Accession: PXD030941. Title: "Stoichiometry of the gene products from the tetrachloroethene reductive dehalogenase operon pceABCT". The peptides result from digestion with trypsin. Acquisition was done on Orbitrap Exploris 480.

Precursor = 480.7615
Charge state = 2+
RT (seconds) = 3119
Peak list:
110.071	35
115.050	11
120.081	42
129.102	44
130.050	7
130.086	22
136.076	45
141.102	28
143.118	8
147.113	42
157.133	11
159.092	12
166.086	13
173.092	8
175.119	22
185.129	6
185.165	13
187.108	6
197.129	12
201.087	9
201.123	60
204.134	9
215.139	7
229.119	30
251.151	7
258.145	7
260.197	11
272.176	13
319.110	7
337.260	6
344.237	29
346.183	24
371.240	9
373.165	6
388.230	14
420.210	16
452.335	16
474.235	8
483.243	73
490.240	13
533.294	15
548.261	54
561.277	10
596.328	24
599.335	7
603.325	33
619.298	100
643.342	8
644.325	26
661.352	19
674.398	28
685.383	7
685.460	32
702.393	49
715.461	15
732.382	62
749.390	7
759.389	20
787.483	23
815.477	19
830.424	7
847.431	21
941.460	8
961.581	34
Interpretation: IWQISEGK (confidence 0.99)
Modified residues: none; Chemical formula: C44H69N11O13; Calculated monoisotopic mass: 959.5076 Da; Precursor error: +0.8 ppm; Bonds covered: 6 of 7
Ion assignments:
147.113: y1
204.134: y2
420.210: y4
533.294: y5
661.352: y6
847.431: y7
129.102: y1-H2O
130.086: y1-NH3
187.108: y2-NH3
258.145: y5-H2O 2+
643.342: y6-H2O
644.325: y6-NH3
272.176: a2
159.092: immonium W